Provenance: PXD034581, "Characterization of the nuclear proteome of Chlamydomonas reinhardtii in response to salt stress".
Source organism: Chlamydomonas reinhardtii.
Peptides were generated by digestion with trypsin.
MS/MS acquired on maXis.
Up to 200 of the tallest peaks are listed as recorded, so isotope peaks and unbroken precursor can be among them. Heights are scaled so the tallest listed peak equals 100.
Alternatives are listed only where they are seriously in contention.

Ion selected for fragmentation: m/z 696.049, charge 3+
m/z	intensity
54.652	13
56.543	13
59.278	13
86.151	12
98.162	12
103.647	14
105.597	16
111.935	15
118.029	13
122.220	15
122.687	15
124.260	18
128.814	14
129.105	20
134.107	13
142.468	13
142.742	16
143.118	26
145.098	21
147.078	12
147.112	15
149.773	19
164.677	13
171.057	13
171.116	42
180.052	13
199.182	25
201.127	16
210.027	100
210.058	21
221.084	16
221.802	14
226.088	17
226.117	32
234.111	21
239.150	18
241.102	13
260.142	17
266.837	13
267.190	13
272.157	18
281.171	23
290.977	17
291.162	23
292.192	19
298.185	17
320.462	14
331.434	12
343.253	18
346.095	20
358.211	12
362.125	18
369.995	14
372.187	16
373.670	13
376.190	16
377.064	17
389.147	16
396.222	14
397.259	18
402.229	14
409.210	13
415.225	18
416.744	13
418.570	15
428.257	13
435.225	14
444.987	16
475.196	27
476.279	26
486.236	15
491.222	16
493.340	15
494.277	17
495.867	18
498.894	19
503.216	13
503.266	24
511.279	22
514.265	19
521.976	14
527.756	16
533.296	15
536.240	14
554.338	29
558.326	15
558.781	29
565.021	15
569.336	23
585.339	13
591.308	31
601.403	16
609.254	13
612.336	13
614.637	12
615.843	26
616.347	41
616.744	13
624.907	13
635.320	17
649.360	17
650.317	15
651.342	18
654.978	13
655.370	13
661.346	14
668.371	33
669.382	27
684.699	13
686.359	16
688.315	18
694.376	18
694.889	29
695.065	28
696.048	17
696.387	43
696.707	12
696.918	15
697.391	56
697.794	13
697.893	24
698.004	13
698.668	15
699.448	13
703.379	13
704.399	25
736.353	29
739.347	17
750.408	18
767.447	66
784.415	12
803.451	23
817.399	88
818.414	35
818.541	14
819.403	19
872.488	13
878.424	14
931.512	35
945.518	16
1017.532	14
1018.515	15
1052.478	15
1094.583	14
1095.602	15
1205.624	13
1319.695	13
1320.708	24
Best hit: KQSPINVPQYQVLDGKGSK (confidence 0.99)
Mods: none | Monoisotopic mass: 2085.1219 Da | Matched intensity: 16% | Bonds covered: 11 of 18 | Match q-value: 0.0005 | Organism: Chlamydomonas reinhardtii | Observed mass: 2085.125 Da | Residues whose order the peaks leave open: K1-I5, P8-Q9, G15-K16, G17-S18
Assigned peaks: y1 (147.112), y3 (291.162), y5 (476.279), y6 (591.308), y7 (704.399), y8 (803.451), y8^2+ (402.229), y9 (931.512), y10 (1094.583), y12 (1319.695), b5 (554.338), b6 (668.371), b7 (767.447), y4-18^2+ (201.127), y11-17 (1205.624), b2-18 (239.150), b6-17 (651.342), b7-17 (750.408), precursor^3+ (696.048)